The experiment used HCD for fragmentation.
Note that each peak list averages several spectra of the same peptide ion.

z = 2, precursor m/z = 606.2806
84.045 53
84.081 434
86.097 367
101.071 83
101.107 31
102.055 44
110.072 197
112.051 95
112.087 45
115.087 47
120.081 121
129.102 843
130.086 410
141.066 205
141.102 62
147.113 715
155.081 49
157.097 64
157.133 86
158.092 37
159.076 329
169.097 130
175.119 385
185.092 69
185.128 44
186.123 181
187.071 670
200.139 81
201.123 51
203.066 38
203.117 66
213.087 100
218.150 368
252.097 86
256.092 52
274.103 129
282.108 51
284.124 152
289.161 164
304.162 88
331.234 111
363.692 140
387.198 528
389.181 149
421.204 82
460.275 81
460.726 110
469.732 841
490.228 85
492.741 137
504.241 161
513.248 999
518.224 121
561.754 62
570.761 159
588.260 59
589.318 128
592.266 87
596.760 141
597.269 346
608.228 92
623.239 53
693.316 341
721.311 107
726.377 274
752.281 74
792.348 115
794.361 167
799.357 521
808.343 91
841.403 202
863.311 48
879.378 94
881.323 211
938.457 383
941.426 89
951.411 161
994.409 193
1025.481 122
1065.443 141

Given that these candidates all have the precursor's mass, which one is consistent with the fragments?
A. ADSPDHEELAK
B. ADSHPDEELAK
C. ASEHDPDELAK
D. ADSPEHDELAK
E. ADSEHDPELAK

Option: A; peptide: ADSPDHEELAK. The counts of b and y ions that match are 21 for A, 17 for B, 10 for C, 17 for D and 15 for E.

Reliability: near certain
Peaks accounted for: {"y9^2+": 513.25, "y1-H2O": 129.10, "y8^2+": 469.73, "y1": 147.11, "b2": 187.07, "imm K-NH3": 84.08, "y1-NH3": 130.09, "y8": 938.46, "y2": 218.15, "imm L/I": 86.10, "precursor-H2O^2+": 597.27, "a2": 159.08, "y6": 726.38, "b8": 881.32, "y7": 841.40, "imm H": 110.07, "b9": 994.41, "y9-H2O^2+": 504.24, "y10^2+": 570.76, "b10": 1065.44, "y6^2+": 363.69, "b3": 274.10, "y5": 589.32, "y9": 1025.48, "y3": 331.23, "y8-H2O^2+": 460.73, "internal-PDHEEL": 721.31, "internal-PD": 213.09, "internal-PDHEE": 608.23, "internal-LA-CO": 157.13, "y7^2+": 421.20, "y4": 460.28, "y2-H2O": 200.14, "b7": 752.28, "internal-SP": 185.09, "internal-SP-CO": 157.10, "y10-H2O^2+": 561.75, "imm E-H2O": 84.05, "b6": 623.24, "b3-H2O": 256.09, "y2-NH3": 201.12, "b8-H2O": 863.31, "internal-LA": 185.13, "imm E": 102.06, "internal-DS": 203.07, "imm K": 101.11}